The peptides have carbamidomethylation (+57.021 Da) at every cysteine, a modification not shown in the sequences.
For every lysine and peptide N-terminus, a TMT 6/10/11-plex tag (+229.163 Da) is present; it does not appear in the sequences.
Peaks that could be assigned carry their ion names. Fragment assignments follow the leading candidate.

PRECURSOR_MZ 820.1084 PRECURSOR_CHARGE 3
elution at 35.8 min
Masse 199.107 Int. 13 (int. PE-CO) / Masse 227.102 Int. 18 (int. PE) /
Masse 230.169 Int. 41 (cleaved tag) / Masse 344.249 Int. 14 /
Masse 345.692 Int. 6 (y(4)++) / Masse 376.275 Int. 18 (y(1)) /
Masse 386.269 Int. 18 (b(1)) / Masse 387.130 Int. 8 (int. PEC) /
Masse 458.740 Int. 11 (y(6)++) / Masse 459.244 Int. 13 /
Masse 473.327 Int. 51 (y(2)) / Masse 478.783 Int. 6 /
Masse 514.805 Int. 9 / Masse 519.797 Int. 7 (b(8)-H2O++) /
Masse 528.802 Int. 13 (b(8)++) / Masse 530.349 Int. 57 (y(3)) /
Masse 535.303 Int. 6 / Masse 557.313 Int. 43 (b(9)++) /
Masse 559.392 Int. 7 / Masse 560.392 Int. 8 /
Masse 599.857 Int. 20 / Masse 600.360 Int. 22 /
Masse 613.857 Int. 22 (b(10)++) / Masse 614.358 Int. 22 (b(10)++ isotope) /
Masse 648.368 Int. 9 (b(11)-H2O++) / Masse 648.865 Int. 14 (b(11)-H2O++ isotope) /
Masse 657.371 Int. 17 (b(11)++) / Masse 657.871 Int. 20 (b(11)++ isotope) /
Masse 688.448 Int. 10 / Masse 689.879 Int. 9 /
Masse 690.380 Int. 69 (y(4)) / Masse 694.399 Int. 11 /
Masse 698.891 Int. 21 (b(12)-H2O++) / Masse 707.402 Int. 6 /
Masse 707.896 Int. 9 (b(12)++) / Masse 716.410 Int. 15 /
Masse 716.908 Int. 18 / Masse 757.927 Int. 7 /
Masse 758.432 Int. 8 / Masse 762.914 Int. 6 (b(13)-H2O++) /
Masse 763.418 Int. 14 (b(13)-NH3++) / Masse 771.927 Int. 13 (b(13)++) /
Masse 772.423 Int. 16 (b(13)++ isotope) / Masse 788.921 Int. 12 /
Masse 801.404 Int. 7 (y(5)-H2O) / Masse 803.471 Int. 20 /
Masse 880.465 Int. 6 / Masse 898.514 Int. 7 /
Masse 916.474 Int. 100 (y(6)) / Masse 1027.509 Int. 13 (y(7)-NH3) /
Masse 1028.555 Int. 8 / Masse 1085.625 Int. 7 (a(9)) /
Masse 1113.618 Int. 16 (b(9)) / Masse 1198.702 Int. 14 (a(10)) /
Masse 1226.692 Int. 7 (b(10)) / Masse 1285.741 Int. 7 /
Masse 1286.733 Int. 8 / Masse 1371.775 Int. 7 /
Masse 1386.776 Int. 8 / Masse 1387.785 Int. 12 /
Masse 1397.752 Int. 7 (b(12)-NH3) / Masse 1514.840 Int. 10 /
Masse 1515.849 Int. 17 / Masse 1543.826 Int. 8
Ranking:
#1 RPSVTQGTGLSTQPECGPK - 0.99
Elemental formula: C98[13C]8H178N28[15N]2O34S | Calculated mass: 2457.3052 Da | Matched intensity: 70% | Taxon: Mus musculus | Neutral mass: 2457.303 Da | Residues the ladder does not order: P2-T8, P14-E15

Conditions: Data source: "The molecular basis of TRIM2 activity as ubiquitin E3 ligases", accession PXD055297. The study's record names Homo sapiens and Mus musculus. Conditions of this sample: method: TMT isobaric labelling, high pH reversed-phase fractionation, nanoLC-MS/MS DDA; fraction: fraction 10. Proteolytic enzyme: trypsin. The fragmentation method was HCD.